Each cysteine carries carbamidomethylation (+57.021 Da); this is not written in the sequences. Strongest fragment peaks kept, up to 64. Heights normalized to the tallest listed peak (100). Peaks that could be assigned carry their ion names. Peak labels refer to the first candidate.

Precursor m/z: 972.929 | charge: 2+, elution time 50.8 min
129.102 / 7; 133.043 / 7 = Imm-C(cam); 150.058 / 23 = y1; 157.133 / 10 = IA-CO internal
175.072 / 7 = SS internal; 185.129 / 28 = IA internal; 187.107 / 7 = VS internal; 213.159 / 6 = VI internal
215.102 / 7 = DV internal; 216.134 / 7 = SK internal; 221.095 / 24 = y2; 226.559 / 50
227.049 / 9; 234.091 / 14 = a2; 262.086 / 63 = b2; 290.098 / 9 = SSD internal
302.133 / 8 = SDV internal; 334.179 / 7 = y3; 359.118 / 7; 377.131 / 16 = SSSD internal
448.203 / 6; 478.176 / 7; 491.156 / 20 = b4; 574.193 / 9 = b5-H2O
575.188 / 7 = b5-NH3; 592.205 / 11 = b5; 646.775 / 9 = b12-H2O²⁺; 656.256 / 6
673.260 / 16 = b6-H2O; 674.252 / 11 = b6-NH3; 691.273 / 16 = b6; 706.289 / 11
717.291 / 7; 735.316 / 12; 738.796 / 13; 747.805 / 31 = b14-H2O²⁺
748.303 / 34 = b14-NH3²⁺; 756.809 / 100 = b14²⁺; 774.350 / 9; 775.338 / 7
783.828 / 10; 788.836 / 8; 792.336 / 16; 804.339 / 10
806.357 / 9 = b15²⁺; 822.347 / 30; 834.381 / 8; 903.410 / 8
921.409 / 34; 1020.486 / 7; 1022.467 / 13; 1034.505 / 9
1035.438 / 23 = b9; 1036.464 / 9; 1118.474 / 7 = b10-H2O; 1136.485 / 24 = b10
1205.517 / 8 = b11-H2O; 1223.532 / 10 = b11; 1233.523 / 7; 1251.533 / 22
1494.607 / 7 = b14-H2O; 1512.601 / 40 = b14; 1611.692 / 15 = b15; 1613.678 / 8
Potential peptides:
1) TCNDTVSKETSSSDVIAM	0.99
Mods: only the fixed ones
Intensity explained: 65%
Bonds covered: 11 of 17
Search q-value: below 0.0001
Taxon: Fervidobacterium pennivorans

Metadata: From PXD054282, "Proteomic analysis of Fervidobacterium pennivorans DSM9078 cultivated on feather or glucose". The sample originates from Fervidobacterium pennivorans DSM 9078. Experimental condition: strain: DSM 9078; genome: CP003260. The digest was prepared with trypsin. Measurements were performed with Orbitrap Exploris 480 as the instrument.